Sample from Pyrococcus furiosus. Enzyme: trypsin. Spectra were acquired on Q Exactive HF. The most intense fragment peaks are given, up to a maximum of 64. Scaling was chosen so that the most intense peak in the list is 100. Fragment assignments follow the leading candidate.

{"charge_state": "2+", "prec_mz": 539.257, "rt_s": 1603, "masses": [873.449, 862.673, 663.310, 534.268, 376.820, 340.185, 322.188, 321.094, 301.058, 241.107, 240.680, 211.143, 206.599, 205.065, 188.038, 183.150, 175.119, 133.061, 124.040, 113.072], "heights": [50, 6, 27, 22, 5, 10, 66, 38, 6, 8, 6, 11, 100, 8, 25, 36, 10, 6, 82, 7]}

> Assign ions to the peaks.
175.119 (y1), 322.188 (y2), 534.268 (y4), 663.310 (y5), 873.449 (y7), 205.065 (b2), 340.185 (internal-PIE)

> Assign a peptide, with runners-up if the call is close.
GM[Oxidation]PIEPDFR
Confidence: 0.99